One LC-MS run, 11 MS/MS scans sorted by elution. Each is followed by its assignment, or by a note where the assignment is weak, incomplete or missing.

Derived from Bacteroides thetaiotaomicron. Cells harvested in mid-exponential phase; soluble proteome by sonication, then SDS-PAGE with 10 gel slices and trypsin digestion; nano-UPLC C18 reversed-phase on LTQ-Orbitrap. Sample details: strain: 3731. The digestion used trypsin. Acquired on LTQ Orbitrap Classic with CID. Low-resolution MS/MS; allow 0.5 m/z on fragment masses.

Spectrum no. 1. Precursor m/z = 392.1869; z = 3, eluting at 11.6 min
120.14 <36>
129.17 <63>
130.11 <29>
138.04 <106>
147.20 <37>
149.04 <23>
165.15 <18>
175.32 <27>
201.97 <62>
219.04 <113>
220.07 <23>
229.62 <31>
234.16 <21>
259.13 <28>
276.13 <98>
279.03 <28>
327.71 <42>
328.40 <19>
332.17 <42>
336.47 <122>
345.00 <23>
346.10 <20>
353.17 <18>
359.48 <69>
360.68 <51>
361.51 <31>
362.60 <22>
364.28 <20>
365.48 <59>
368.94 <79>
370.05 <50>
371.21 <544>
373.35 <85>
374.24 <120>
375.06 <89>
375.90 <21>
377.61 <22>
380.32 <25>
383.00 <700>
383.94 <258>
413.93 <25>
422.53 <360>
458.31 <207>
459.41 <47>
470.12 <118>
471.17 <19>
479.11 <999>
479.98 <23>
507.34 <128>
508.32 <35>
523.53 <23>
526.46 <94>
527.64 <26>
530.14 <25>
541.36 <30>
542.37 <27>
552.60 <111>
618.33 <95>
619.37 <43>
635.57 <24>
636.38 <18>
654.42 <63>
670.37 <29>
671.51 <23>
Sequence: AM[+15.9949]IGN[+0.9840]NVSHSK (prob. 75%) / AM[+15.9949]IGNN[+0.9840]VSHSK (prob. 25%)
Ions assigned under the best match: 479.11 y9++ | 371.21 y3+ | 422.53 y8++ | 458.31 y4+ | 336.47 y6++ | 219.04 b2+ | 552.60 y10++ | 618.33 b6+ | 459.41 y4+ 13C | 619.37 b6+ 13C | 332.17 b3+ | 147.20 y1+ | 234.16 y2+

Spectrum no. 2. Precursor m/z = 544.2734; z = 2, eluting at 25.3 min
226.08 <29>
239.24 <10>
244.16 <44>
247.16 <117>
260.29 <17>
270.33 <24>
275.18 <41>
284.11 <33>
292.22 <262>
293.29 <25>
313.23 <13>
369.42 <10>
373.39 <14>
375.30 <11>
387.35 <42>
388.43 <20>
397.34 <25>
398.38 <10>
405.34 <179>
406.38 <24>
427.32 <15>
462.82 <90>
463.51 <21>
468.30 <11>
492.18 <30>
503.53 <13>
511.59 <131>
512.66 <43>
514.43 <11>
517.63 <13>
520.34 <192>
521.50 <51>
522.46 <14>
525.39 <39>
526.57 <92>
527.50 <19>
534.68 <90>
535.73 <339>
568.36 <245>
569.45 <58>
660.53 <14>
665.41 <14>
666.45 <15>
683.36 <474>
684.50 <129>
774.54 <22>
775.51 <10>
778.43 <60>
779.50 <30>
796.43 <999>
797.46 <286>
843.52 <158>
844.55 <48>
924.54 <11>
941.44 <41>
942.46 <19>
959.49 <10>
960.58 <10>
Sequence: YKIN[+0.9840]GNSYK (prob. 98%)
Ions assigned: 796.43 y7+ | 683.36 y6+ | 535.73 prec-H2O++ | 797.46 y7+ 13C | 292.22 b2+ | 568.36 y5+ | 520.34 b4+ | 405.34 b3+ | 684.50 y6+ 13C | 247.16 y4-H2O++ | 462.82 y8++ | 569.45 y5+ 13C | 521.50 b4+ 13C | 387.35 b3-H2O+ | 275.18 b2-NH3+ | 941.44 b8+ | 397.34 y3+ | 406.38 b3+ 13C | 942.46 b8+ 13C

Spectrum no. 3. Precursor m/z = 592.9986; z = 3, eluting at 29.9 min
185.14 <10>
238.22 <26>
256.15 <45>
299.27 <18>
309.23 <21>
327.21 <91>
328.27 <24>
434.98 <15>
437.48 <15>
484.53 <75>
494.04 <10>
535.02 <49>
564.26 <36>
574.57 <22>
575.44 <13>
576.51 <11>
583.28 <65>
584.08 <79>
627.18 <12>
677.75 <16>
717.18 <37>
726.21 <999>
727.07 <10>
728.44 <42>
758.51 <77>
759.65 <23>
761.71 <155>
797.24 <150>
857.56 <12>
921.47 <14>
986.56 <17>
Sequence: SPAAPTTPVVKPAAPSTGK (prob. 90%)
Ions assigned: 726.21 y15++ | 761.71 y16++ | 797.24 y17++ | 327.21 b4+ | 484.53 y15+++ | 256.15 b3+ | 728.44 y8+ | 564.26 y18+++ | 238.22 b3-H2O+ | 309.23 b4-H2O+

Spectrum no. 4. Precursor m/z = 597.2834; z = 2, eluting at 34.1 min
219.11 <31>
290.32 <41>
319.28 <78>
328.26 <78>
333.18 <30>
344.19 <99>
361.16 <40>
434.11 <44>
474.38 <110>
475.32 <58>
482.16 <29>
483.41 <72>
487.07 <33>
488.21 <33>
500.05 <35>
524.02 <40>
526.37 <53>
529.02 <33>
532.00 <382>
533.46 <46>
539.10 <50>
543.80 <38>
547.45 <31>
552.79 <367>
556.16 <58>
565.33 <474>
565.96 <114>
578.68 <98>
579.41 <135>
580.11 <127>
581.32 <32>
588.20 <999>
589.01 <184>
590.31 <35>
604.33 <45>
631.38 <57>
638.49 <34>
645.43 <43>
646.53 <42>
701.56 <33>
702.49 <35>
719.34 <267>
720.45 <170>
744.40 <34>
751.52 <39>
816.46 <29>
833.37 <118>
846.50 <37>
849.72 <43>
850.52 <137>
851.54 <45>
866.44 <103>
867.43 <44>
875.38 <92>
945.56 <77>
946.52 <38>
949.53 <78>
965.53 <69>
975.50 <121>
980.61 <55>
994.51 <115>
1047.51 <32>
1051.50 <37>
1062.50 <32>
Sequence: MPVM[+15.9949]N[+0.9840]GLDATK (prob. 90%) / M[+15.9949]PVMN[+0.9840]GLDATK (prob. 5%)
Ions assigned under the best match: 588.20 prec-H2O++ | 532.00 y10++ | 719.34 y7+ | 474.38 y9-H2O++ | 866.44 y8+ | 875.38 b8+ | 319.28 y3+ | 328.26 b3+ | 965.53 y9+ | 604.33 y6+ | 867.43 y8+ 13C | 590.31 b5+ | 1047.51 b10+ | 1062.50 y10+ | 547.45 y5+

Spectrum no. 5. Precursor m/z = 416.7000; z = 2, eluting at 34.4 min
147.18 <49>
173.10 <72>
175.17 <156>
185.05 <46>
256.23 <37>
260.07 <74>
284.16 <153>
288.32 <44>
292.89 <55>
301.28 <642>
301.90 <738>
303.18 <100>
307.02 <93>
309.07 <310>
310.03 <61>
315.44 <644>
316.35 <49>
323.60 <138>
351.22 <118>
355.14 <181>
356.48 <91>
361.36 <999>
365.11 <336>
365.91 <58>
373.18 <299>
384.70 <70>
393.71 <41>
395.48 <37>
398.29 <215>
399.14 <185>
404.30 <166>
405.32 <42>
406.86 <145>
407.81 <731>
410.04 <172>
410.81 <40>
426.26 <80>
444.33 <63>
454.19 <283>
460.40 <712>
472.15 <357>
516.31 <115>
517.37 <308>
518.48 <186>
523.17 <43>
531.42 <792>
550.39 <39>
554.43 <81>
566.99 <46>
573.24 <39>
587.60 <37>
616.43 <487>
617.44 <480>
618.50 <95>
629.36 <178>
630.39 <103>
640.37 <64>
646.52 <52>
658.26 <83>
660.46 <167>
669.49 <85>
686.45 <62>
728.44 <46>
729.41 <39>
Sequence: N[+0.9840]GEAVWR (prob. 99%)
Ions assigned: 361.36 y2+ | 531.42 y4+ | 407.81 prec-H2O++ | 460.40 y3+ | 472.15 b5+ | 373.18 b4+ | 454.19 b5-H2O+ | 355.14 b4-H2O+ | 660.46 y5+ | 175.17 y1+ | 284.16 b3-H2O+ | 658.26 b6+ | 173.10 b2+ | 640.37 b6-H2O+ | 444.33 a5+

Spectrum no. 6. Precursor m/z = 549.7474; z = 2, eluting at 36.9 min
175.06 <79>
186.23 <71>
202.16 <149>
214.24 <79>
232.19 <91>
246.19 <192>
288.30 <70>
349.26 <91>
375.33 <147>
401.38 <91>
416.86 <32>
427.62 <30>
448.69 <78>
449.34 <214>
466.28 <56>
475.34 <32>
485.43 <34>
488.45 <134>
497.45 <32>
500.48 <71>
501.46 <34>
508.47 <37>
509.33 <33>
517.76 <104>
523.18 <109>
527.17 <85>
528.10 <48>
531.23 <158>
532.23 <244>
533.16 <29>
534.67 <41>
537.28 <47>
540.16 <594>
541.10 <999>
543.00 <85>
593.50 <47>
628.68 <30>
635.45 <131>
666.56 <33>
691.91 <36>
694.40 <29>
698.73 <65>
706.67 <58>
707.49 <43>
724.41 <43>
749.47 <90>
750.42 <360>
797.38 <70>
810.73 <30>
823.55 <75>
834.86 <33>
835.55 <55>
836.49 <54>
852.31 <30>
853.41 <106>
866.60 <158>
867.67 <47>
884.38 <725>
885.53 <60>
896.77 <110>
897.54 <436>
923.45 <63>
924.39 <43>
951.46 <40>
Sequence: SNFN[+0.9840]M[+15.9949]LEAR (prob. 99%)
Ions assigned: 541.10 prec-H2O++ | 897.54 y7+ | 750.42 y6+ | 449.34 y7++ | 246.19 y2+ | 202.16 b2+ | 375.33 y3+ | 488.45 y4+ | 635.45 y5+ | 853.41 b7+ | 349.26 b3+ | 724.41 b6+

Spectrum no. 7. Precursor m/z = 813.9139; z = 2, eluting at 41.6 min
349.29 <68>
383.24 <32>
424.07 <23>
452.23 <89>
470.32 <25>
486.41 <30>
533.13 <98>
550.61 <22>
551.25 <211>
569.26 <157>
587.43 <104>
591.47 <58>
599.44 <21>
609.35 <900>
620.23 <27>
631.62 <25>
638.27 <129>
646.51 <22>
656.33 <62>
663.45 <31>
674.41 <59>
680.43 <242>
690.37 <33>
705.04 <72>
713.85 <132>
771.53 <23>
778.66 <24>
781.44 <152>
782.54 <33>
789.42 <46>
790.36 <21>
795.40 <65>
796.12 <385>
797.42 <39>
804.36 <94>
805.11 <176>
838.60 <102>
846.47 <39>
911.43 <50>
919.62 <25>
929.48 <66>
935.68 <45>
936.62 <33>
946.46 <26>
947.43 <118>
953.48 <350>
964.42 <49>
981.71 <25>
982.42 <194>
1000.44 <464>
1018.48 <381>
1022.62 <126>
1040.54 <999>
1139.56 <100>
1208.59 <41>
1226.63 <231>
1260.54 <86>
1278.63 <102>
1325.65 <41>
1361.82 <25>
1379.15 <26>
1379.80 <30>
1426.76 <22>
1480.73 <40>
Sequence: TVTVSVSN[+0.9840]GTAPYTTK (prob. 99%)
Ions assigned: 1040.54 y10+ | 609.35 y5+ | 1000.44 b11-H2O+ | 1018.48 b11+ | 953.48 y9+ | 680.43 y6+ | 1226.63 y12+ | 805.11 prec-H2O++ | 569.26 b6-H2O+ | 781.44 y7+ | 713.85 y14++ | 947.43 b10+ | 587.43 b6+ | 1278.63 b13+ | 838.60 y8+ | 1139.56 y11+ | 1260.54 b13-H2O+ | 349.29 y3+ | 929.48 b10-H2O+ | 656.33 b7-H2O+ | 674.41 b7+ | 789.42 b8+ | 1208.59 y12-H2O+ | 1325.65 y13+ | 1480.73 b15+ | 846.47 b9+ | 782.54 y7+ 13C | 383.24 b4-H2O+ | 1379.80 b14+ | 470.32 b5-H2O+ | 1361.82 b14-H2O+ | 771.53 b8-H2O+ | 1426.76 y14+ | 646.51 a7+ | 790.36 b8+ 13C

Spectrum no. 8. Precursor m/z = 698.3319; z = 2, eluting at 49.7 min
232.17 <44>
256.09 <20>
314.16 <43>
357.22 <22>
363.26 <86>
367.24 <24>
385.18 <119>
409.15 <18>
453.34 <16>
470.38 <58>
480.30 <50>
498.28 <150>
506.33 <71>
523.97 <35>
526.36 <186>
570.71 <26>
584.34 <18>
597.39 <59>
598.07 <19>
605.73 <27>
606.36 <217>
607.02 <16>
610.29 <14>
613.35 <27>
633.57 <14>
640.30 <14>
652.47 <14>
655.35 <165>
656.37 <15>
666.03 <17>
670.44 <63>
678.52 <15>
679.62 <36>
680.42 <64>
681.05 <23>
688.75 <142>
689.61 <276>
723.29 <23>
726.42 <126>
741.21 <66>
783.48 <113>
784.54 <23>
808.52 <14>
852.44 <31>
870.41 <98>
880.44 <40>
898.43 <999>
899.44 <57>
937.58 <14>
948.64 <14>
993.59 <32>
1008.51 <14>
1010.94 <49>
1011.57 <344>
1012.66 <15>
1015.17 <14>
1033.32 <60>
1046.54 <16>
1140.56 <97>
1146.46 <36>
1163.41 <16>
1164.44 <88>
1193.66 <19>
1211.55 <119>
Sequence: AIAELN[+0.9840]GAEYMGR (prob. 99%)
Ions assigned: 898.43 y8+ | 1011.57 y9+ | 689.61 prec-H2O++ | 606.36 y11++ | 526.36 y4+ | 655.35 y5+ | 498.28 b5+ | 726.42 y6+ | 1211.55 y11+ | 385.18 b4+ | 783.48 y7+ | 870.41 b9+ | 1140.56 y10+ | 1164.44 b11+ | 363.26 y3+ | 506.33 y9++ | 670.44 b7+ | 470.38 a5+ | 899.44 y8+ 13C | 480.30 b5-H2O+ | 232.17 y2+ | 880.44 y8-H2O+ | 1146.46 b11-H2O+ | 993.59 y9-H2O+ | 852.44 b9-H2O+ | 613.35 b6+ | 367.24 b4-H2O+ | 784.54 y7+ 13C | 723.29 b8-H2O+ | 357.22 a4+ | 256.09 b3+ | 1012.66 y9+ 13C | 656.37 y5+ 13C

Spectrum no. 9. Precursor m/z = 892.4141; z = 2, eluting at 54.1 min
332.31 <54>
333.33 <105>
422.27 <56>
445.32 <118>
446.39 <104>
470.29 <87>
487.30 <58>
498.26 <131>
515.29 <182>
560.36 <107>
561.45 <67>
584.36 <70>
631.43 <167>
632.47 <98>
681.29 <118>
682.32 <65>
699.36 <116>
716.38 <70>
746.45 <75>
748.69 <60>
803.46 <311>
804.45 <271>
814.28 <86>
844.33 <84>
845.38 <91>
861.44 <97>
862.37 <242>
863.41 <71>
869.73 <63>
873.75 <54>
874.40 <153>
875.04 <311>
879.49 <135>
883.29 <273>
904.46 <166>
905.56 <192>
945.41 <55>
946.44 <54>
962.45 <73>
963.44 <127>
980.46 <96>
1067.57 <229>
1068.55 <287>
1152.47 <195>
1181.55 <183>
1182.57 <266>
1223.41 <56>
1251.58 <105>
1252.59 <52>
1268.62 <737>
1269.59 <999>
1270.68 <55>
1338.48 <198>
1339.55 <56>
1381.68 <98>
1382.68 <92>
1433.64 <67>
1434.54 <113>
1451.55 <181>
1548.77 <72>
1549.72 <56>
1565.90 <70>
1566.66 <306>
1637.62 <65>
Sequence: VGMNISNYTGDADLN[+0.9840]AK (prob. 85%) / VGMNISNYTGDADLNAK as its M+1 isotope (prob. 10%)
Ions assigned under the best match: 1269.59 y12+ | 1566.66 b15+ | 1068.55 y10+ | 883.29 prec-H2O++ | 804.45 y8+ | 1182.57 y11+ | 862.37 b8-NH3+ | 1338.48 b13+ | 1152.47 b11+ | 905.56 y9+ | 515.29 b5+ | 1451.55 b14+ | 879.49 b8+ | 498.26 b5-NH3+ | 963.44 b9-NH3+ | 699.36 b7-NH3+ | 333.33 y3+ | 1251.58 y12-H2O+ | 861.44 b8-H2O+ | 980.46 b9+ | 1382.68 y13+ | 962.45 b9-H2O+ | 1548.77 b15-H2O+ | 863.41 b8-NH3+ 13C | 716.38 b7+ | 584.36 b6-H2O+ | 1433.64 b14-H2O+ | 1637.62 b16+ | 487.30 a5+ | 1339.55 b13+ 13C | 1270.68 y12+ 13C

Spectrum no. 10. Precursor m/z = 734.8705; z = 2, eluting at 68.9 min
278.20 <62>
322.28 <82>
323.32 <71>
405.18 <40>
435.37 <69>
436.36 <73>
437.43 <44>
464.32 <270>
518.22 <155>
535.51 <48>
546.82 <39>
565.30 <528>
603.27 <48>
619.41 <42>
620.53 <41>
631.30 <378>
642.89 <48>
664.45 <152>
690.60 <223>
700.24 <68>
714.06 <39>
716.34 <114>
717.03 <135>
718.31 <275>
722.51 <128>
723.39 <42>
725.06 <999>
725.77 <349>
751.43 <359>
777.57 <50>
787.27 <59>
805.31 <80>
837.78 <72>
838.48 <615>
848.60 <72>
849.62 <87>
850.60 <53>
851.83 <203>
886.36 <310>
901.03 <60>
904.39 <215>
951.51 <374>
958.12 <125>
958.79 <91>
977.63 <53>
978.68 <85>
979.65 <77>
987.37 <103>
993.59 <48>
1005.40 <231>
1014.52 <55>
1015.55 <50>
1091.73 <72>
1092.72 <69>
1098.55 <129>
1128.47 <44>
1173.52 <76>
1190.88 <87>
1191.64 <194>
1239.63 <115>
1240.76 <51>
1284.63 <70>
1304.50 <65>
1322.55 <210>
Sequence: ALDAFISSVTN[+0.9840]AMK (prob. 95%)
Ions assigned: 838.48 y8+ | 565.30 y5+ | 631.30 b6+ | 951.51 y9+ | 751.43 y7+ | 725.77 prec-H2O++ | 886.36 b9-H2O+ | 718.31 b7+ | 464.32 y4+ | 1005.40 b10+ | 904.39 b9+ | 1322.55 b13+ | 1191.64 b12+ | 518.22 b5+ | 664.45 y6+ | 1098.55 y10+ | 987.37 b10-H2O+ | 805.31 b8+ | 1173.52 b12-H2O+ | 1284.63 y12+ | 700.24 b7-H2O+ | 1304.50 b13-H2O+ | 278.20 y2+ | 787.27 b8-H2O+ | 977.63 a10+ | 603.27 a6+ | 642.89 y12++

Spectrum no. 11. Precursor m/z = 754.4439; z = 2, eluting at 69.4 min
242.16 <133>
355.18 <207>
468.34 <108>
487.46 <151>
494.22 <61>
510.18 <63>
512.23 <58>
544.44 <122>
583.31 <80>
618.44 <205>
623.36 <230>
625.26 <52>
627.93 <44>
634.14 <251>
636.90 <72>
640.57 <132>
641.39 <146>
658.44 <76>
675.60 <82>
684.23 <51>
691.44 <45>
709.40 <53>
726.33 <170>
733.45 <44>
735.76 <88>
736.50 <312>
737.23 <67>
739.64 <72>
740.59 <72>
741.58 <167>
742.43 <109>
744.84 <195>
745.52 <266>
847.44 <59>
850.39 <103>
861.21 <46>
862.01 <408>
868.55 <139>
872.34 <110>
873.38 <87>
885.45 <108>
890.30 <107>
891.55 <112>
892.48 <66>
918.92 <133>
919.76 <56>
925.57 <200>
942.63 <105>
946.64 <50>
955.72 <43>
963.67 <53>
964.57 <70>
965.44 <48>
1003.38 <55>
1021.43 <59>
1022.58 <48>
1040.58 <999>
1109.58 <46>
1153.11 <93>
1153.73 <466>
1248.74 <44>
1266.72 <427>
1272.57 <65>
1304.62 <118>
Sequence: IQIIN[+0.9840]GPNINLLGK (prob. 99%)
Ions assigned: 1040.58 y10+ | 1153.73 y11+ | 1266.72 y12+ | 745.52 prec-H2O++ | 634.14 y12++ | 623.36 b6-NH3+ | 355.18 b3+ | 925.57 y9+ | 868.55 y8+ | 242.16 b2+ | 544.44 y5+ | 468.34 b4+ | 583.31 b5+ | 964.57 b9+ | 709.40 a7+ | 946.64 b9-H2O+ | 965.44 b9+ 13C | 1248.74 y12-H2O+